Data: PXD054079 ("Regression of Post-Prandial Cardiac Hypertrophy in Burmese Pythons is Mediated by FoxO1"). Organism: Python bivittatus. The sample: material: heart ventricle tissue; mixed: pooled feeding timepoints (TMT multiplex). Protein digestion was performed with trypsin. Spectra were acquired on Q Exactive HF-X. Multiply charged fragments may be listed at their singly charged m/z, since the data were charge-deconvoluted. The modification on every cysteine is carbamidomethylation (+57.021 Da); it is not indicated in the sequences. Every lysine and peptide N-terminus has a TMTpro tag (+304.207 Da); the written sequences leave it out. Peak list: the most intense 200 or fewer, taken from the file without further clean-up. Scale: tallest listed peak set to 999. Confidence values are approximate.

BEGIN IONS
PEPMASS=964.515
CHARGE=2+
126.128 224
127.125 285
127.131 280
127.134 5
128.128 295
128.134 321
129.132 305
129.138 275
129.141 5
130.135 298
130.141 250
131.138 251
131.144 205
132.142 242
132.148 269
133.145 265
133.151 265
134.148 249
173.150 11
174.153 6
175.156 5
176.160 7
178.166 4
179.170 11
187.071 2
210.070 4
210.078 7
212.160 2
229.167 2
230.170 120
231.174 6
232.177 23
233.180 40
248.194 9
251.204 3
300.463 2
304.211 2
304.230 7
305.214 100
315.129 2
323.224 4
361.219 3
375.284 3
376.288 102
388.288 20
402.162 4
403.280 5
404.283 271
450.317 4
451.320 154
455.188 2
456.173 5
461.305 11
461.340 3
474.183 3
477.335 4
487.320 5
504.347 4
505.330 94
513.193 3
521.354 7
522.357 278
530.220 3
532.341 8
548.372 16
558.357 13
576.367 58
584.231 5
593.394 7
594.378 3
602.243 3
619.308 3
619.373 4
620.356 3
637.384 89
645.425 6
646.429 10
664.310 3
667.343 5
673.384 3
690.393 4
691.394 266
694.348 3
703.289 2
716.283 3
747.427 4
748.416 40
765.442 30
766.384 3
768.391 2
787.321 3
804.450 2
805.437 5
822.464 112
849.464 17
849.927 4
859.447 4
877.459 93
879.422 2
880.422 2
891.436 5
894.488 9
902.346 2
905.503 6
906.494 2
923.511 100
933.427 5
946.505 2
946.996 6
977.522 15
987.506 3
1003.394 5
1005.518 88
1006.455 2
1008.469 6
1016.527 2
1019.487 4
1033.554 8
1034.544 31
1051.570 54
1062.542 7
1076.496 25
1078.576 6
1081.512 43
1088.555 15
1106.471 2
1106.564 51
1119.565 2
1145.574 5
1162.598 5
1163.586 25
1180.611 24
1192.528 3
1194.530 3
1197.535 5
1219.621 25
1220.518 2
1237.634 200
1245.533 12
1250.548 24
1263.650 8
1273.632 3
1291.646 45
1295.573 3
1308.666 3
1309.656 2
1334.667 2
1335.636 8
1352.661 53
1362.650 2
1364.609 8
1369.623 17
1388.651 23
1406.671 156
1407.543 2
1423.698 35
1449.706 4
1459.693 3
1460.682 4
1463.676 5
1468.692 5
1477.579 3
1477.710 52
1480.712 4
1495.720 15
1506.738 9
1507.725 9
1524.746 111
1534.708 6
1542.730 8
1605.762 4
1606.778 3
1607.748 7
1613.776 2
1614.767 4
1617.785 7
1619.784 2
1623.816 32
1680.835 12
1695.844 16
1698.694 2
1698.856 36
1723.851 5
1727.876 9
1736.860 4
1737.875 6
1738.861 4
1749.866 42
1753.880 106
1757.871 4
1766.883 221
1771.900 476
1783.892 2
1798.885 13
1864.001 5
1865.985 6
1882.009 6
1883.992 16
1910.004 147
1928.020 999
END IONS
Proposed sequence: VTADGEQTGQDAK
Estimated confidence: firm
Chemical formula: C68[13C]14H136N18[15N]4O30 | Theoretical neutral mass: 1927.0144 Da | Bonds covered: 12 of 12 | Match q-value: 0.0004 | Taxon: Python bivittatus | Order not fixed by the main ion series: none
Explained peaks: 1928.02 = precursor, 128.13 = reporter ion, 129.13 = reporter ion, 130.14 = reporter ion, 128.13 = reporter ion, 127.13 = reporter ion, 127.13 = reporter ion, 522.36 = y2, 129.14 = reporter ion, 404.28 = b1, 132.15 = reporter ion, 691.39 = b4, 133.15 = reporter ion, 133.15 = reporter ion, 131.14 = reporter ion, 130.14 = reporter ion, 134.15 = reporter ion, 132.14 = reporter ion, 126.13 = reporter ion, 131.14 = reporter ion, 1237.63 = y9, 1406.67 = b11, 451.32 = y1, 822.46 = y5, 1524.75 = y12, 376.29 = a1, 923.51 = y6, 305.21 = tag ion, 505.33 = b2, 877.46 = b6, 637.38 = y3, 1005.52 = b7, 576.37 = b3, 1051.57 = y7, 1352.66 = y10, 1477.71 = b12, 1106.56 = b8, 1291.65 = b10, 748.42 = b5, 1423.70 = y11, 1034.54 = y7-NH3, 765.44 = y4, 1163.59 = b9, 1219.62 = y9-H2O, 1180.61 = y8, 1388.65 = b11-H2O, 849.46 = a6, 548.37 = a3, 977.52 = a7, 1088.56 = b8-H2O, 558.36 = b3-H2O, 1507.73 = y12-NH3, 1506.74 = y12-H2O, 1263.65 = a10, 1335.64 = y10-NH3, 1033.55 = y7-H2O, 1078.58 = a8, 905.50 = y6-H2O, 487.32 = b2-H2O, 127.13 = reporter ion, 1145.57 = b9-H2O, 1162.60 = y8-H2O, 805.44 = y5-NH3, 129.14 = reporter ion, 747.43 = y4-H2O, 477.34 = a2, 859.45 = b6-H2O, 1449.71 = a12, 402.16 = internal TGQD, 1460.68 = b12-NH3, 504.35 = y2-H2O, 619.37 = y3-H2O, 987.51 = b7-H2O, 1459.69 = b12-H2O, 620.36 = y3-NH3, 1273.63 = b10-H2O, 673.38 = b4-H2O, 187.07 = internal AD, 315.13 = internal GEQ, 804.45 = y5-H2O